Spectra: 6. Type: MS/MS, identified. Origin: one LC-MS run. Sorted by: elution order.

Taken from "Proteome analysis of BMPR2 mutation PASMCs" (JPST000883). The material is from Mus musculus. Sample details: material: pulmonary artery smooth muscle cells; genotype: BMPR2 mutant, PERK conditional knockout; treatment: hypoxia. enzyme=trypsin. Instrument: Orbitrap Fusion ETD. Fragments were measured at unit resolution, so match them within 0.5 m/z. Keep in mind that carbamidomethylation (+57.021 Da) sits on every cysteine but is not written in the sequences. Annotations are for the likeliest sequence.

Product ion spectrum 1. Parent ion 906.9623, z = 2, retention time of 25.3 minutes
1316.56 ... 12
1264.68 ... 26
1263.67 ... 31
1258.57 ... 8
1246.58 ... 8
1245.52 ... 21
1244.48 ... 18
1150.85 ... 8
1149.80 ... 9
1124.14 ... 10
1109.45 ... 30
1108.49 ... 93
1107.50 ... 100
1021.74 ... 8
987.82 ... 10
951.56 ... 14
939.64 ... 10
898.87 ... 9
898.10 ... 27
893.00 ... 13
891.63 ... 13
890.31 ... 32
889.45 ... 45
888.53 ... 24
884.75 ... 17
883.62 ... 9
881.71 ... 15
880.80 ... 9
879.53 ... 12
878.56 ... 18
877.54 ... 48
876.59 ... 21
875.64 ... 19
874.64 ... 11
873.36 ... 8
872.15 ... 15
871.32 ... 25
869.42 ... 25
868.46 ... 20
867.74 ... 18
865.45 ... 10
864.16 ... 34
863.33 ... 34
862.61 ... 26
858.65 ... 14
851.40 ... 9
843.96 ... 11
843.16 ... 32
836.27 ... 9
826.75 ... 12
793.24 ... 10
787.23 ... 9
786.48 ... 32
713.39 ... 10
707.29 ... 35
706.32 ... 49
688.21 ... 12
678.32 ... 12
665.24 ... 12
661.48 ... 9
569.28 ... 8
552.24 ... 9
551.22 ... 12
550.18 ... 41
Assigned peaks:
y4+ 550.18
b6+ 569.28
y5+ 665.24
a7+ 678.32
b7+ 706.32
y14++ 786.48
y15++ 843.16
y7+ 863.33
prec-H2O++ 898.10
y9+ 1107.50
y10+ 1244.48
b12+ 1263.67
b12+ M+1 1264.68
Rank 1: KLGAQAHPFVVDCSQR
Reliability: strong
Runners-up: nothing close
Modifications: only the fixed ones
Theoretical neutral mass: 1811.9101 Da
Precursor error: -0.0 ppm
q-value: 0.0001
Protein match: Estradiol 17-beta-dehydrogenase 11 (Hsd17b11, Q9EQ06)
Measured neutral mass: 1811.910 Da

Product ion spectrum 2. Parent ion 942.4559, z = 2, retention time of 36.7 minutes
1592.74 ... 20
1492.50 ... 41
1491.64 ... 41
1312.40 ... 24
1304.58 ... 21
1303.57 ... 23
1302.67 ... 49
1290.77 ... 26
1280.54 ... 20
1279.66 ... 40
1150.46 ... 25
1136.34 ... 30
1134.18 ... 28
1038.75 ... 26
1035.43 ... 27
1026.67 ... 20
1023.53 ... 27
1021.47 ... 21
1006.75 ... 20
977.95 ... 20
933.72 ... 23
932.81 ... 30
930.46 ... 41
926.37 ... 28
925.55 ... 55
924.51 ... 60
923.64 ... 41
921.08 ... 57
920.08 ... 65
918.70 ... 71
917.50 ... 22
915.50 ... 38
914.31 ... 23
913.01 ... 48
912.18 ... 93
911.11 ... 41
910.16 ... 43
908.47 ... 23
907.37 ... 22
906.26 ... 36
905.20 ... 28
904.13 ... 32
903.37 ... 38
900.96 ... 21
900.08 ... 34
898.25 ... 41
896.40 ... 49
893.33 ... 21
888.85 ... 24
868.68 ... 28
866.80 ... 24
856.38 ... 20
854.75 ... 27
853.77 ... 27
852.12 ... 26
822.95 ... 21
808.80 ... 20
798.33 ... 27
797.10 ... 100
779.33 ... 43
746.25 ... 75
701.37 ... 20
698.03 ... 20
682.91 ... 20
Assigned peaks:
y11++ 698.03
y6+ 746.25
y13++ 797.10
y7-H2O+ 856.38
y8+ 1021.47
y9+ 1150.46
y10+ 1279.66
y10+ M+1 1280.54
y12+ 1491.64
y12+ M+1 1492.50
y13+ 1592.74
Rank 1: YKTPDEEFKEVEVDR
Reliability: strong
Runners-up: nothing close
Modifications: none
Theoretical neutral mass: 1882.8949 Da
Precursor error: +1.3 ppm
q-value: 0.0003
Protein match: Collagen alpha-1(XII) chain (Col12a1, Q60847)
Measured neutral mass: 1882.897 Da

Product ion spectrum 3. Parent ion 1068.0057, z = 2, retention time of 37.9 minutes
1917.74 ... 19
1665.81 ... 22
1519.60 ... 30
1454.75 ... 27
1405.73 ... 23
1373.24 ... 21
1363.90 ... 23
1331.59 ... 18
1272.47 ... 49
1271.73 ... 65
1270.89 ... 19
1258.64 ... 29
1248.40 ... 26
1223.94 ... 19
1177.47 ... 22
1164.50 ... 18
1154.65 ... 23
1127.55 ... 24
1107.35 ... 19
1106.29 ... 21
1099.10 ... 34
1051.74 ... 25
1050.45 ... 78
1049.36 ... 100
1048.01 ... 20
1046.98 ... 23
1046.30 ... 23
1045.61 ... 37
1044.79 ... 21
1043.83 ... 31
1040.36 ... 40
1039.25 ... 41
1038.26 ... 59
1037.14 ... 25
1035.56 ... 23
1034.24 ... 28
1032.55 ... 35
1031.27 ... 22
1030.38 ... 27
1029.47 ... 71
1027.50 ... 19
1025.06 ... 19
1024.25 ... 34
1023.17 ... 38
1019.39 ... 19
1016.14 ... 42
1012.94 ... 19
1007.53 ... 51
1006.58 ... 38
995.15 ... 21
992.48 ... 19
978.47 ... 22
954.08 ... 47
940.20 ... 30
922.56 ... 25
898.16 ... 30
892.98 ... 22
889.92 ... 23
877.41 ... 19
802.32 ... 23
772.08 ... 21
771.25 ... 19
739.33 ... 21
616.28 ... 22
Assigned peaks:
y6+ 616.28
y8+ 877.41
y18++ 954.08
y9+ 992.48
b19++ 995.15
b10+ 1029.47
b10+ M+1 1030.38
y10+ 1106.29
y11+ 1177.47
y12+ 1248.40
b12+ 1258.64
b13+ 1405.73
b14+ 1519.60
y16+ 1665.81
b18+ 1917.74
Rank 1: VELKGTVCAANDFNPDADAK
Reliability: very strong
Runners-up: nothing close
Modifications: only the fixed ones
Theoretical neutral mass: 2134.0001 Da
Precursor error: -1.5 ppm
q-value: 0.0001
Measured neutral mass: 2133.997 Da

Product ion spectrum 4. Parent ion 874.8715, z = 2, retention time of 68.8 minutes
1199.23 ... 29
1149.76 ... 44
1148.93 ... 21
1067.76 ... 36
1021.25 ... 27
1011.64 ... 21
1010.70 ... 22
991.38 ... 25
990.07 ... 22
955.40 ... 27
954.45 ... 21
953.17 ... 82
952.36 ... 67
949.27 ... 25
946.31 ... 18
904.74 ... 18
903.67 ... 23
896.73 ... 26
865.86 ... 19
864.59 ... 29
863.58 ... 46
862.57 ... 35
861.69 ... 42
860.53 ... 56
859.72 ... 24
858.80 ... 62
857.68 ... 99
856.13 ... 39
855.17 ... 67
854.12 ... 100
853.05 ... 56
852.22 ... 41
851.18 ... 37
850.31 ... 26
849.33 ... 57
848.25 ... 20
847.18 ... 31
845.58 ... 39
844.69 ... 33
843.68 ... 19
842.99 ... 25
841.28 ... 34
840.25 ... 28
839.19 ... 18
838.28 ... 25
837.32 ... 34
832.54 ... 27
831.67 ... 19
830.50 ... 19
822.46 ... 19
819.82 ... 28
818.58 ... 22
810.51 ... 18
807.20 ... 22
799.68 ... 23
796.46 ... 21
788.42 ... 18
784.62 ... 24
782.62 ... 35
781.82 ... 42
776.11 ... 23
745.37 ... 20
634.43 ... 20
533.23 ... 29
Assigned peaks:
y4+ 533.23
y6+ 745.37
y7+ 860.53
prec-H2O++ 865.86
y8+ 991.38
Rank 1: FSSECFMDLVCPEK
Reliability: strong
Runners-up: nothing close
Modifications: only the fixed ones
Theoretical neutral mass: 1747.7256 Da
Precursor error: +1.6 ppm
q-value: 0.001
Protein match: Slit homolog 3 protein (Slit3, Q9WVB4)
Measured neutral mass: 1747.728 Da

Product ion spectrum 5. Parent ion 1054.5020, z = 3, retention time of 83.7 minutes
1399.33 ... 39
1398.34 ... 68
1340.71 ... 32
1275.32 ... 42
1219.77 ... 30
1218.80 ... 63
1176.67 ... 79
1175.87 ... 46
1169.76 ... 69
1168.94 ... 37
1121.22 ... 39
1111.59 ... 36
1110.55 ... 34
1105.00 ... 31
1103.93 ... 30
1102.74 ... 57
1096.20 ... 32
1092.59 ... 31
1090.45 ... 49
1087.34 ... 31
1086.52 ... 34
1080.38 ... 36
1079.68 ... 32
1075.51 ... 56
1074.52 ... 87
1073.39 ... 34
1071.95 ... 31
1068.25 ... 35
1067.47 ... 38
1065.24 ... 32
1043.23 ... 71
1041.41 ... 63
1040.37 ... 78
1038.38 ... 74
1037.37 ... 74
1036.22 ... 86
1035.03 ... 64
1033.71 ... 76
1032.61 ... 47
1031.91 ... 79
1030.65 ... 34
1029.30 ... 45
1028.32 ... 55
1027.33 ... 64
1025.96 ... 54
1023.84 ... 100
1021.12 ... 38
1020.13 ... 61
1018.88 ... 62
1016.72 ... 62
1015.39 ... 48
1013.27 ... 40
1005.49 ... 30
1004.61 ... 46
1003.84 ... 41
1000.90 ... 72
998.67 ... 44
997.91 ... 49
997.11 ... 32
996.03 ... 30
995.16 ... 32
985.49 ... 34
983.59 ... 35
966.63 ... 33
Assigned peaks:
b19++ 983.59
y9+ 1067.47
y22++ 1218.80
y23++ 1275.32
y24++ 1340.71
y25++ 1398.34
Rank 1: LGPVDMLVNCAGTSMSGKFEELEVSSFEK
Reliability: strong
Runners-up: nothing close
Modifications: only the fixed ones
Theoretical neutral mass: 3160.4767 Da
Precursor error: +2.4 ppm
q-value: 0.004
Protein match: 3-ketodihydrosphingosine reductase (Kdsr, Q6GV12)
Measured neutral mass: 3160.484 Da

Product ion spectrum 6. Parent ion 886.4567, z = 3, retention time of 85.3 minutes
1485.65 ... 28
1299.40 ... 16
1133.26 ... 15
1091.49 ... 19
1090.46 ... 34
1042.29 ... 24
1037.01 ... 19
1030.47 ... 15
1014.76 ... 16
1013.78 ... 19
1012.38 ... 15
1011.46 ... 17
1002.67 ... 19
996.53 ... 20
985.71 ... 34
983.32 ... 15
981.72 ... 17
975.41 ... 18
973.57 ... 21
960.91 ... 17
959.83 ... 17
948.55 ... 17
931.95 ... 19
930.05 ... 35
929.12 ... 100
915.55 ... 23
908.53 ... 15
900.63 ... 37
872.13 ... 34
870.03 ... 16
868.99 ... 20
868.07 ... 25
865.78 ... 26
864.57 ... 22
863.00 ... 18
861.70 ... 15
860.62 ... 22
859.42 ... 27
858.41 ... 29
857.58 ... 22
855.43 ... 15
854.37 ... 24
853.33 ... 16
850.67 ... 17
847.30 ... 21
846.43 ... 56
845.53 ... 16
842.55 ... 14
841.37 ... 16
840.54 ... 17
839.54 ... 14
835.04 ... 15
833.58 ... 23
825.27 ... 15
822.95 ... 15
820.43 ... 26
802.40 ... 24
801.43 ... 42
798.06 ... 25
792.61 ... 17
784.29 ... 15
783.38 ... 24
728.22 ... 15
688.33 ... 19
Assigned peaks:
b7+ 688.33
b8-H2O+ 783.38
b8-H2O+ M+1 784.29
b8+ 801.43
b8+ M+1 802.40
y8+ 846.43
y8+ M+1 847.30
b9+ 858.41
y16++ 872.13
y17++ 900.63
b10+ 915.55
y18++ 929.12
y9+ 975.41
y19++ 985.71
y20++ 1042.29
y10+ 1090.46
y10+ M+1 1091.49
Rank 1: LSTAMALIGGPPVVFLDEPTTGMDPK
Reliability: strong
Runners-up: nothing close
Modifications: none
Theoretical neutral mass: 2656.3492 Da
Precursor error: -0.4 ppm
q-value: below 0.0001
Protein match: Phospholipid-transporting ATPase ABCA1 (Abca1, P41233)
Measured neutral mass: 2656.348 Da